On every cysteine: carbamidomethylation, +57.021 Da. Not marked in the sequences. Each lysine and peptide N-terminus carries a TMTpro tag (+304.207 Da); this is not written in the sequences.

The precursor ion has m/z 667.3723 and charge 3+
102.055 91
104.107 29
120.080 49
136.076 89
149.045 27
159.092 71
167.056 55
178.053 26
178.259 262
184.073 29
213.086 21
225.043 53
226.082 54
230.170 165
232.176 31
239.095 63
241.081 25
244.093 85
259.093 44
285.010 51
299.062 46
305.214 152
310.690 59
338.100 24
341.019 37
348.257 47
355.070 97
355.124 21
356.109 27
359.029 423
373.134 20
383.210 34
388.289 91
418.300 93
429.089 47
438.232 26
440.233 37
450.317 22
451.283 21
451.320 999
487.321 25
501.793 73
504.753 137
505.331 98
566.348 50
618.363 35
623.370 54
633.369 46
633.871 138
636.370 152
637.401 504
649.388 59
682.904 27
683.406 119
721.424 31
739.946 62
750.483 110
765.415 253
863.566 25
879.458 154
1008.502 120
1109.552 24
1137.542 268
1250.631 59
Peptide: LSMENEELLWK
Probability correct: 0.99
Intensity explained: 56%
Cleavages seen: 10 of 10
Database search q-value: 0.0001
Stretches of unproven order: none
Identified fragments: 451.320 (y1 +K), 637.401 (y2 +W), 750.483 (y3 +L), 863.566 (y4 +L), 418.300 (b1 +L), 505.331 (b2 +S), 636.370 (b3 +M), 765.415 (b4 +E), 879.458 (b5 +N), 1008.502 (b6 +E), 1137.542 (b7 +E), 1250.631 (b8 +L), 310.690 (y2-NH3^2+), 487.321 (b2-H2O), 1109.552 (a7), 226.082 (int EN-H2O), 241.081 (int EE-H2O), 244.093 (int EN), 259.093 (int EE), 355.124 (int ENE-H2O), 373.134 (int ENE), 102.055 (Imm-E), 159.092 (Imm-W), 305.214 (intact tag)

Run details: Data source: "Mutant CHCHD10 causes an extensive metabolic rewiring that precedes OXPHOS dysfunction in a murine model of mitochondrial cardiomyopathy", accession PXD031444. In terms of species, the sample is from Mus musculus. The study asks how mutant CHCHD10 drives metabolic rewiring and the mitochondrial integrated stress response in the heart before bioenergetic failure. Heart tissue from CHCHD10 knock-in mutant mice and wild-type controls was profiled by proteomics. Enzyme: trypsin. Recorded with HCD fragmentation (instrument: Orbitrap Fusion Lumos).